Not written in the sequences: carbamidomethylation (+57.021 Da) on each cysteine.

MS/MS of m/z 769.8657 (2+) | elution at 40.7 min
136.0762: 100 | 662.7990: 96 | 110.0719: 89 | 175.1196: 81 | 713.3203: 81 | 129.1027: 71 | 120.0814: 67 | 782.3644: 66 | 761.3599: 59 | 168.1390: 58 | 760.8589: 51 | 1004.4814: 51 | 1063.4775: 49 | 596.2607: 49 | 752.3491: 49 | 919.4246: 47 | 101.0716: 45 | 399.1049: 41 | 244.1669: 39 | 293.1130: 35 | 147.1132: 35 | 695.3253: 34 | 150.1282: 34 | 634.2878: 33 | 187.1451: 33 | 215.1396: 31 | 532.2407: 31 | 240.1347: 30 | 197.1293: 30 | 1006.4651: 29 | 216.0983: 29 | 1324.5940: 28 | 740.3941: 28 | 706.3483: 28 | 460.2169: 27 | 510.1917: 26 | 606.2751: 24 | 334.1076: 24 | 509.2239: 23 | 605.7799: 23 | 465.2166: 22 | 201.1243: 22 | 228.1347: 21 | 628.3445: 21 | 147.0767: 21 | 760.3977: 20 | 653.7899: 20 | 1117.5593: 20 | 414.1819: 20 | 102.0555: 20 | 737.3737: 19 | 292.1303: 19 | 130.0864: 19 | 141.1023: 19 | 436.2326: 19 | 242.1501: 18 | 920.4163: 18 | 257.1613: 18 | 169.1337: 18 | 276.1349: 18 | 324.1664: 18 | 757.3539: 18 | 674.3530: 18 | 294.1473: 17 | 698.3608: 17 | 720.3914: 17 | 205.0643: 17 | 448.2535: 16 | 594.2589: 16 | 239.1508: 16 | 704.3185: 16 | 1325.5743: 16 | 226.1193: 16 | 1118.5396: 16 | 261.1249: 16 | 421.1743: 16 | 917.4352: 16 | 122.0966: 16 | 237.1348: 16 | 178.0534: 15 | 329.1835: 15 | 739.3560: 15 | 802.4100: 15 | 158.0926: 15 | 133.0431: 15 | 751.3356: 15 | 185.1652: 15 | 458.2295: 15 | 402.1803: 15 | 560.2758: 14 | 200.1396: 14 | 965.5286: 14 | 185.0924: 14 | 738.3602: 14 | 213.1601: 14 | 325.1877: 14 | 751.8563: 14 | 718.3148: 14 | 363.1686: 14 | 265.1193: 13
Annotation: {"imm H": 110.0719, "imm F": 120.0814, "imm C(cam)": 133.0431, "y1-NH3": 158.0926, "y1": 175.1196, "a2": 187.1451, "b2-H2O": 197.1293, "b2": 215.1396, "internal TGG": 216.0983, "a3": 244.1669, "internal FGS": 292.1303, "internal HSV": 324.1664, "b4": 329.1835, "internal TGGF": 363.1686, "y4": 436.2326, "y8++": 460.2169, "y10++": 532.2407, "y5": 596.2607, "y11++": 605.7799, "y12++": 634.2878, "y13-H2O++": 653.7899, "y13++": 662.7990, "y6": 695.3253, "y14-H2O++": 704.3185, "y14++": 713.3203, "b8-H2O": 739.3560, "p-H2O++": 760.8589, "p-NH3++": 761.3599, "y7": 782.3644, "y8": 919.4246, "y9": 1006.4651, "y10": 1063.4775, "y13": 1324.5940}
Interpretation: LTGGFGSHSVCGGFR
Posterior probability: 99%
Runners-up: none close
Modified residues: only the fixed ones
Formula: C66H99N21O20S
Intensity explained: 45%
Precursor neutral mass: 1537.717 Da
Cleavage: one end was not made by the enzyme

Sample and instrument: The sample was prepared from Homo sapiens. The proteins underwent trypsin digestion. The instrument was Q Exactive, and the fragmentation method was HCD.